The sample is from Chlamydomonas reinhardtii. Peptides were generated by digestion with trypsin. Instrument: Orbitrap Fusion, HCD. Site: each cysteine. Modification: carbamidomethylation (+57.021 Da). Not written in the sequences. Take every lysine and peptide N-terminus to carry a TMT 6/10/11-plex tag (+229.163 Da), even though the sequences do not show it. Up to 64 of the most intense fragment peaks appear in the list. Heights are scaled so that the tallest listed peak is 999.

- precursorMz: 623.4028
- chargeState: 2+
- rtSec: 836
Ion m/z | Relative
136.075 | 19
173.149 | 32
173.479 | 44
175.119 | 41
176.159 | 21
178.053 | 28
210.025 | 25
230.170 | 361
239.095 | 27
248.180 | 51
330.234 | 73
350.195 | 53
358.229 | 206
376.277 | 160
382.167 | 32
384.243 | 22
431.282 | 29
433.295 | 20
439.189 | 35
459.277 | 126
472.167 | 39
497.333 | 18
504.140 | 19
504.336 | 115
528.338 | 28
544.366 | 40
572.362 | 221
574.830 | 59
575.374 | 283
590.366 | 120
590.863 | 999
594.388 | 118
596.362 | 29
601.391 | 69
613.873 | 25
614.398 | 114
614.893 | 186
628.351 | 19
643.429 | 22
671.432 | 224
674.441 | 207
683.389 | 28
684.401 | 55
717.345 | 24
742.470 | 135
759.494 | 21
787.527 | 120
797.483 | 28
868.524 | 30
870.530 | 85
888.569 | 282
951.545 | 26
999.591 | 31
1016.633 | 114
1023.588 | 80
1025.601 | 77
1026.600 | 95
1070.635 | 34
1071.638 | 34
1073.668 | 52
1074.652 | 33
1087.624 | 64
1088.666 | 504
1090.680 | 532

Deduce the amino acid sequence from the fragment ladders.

For precursor m/z 623.4028 and charge 2+: neutral mass 1244.791 Da.

y ladder as read from the C-terminus, with water plus a proton (19.018) as the base:
y1 376.277: +357.259 = K(+229.16)
y2 504.336: +128.059 = Q
y3 575.374: +71.038 = A
y4 674.441: +99.067 = V
y5 787.527: +113.086 = L/I
y6 888.569: +101.042 = T
What is left from the last y ion to MH+: 357.23 = Q with the terminal +229.16

b series | from N-terminus | start H+ (1.007):
b1 358.229: +357.222 = Q with the terminal +229.16
b2 459.277: +101.048 = T
b3 572.362: +113.085 = L/I
b4 671.432: +99.070 = V
b5 742.470: +71.038 = A
b6 870.530: +128.060 = Q
Remainder from the last b ion to MH+ minus water: 357.26 = K(+229.16)

For the matched peptide, QTLVAQK, the calculated mass is 1244.786 Da. The ladders do not distinguish L from I.

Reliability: confident
Matched peaks:
230.170: whole tag
575.374: y3
888.569: y6
671.432: b4
572.362: b3
674.441: y4
358.229: b1
614.893: precursor-NH3^2+
376.277: y1
742.470: b5
459.277: b2
787.527: y5
504.336: y2
614.398: precursor-H2O^2+
870.530: b6
330.234: a1
544.366: a3
431.282: a2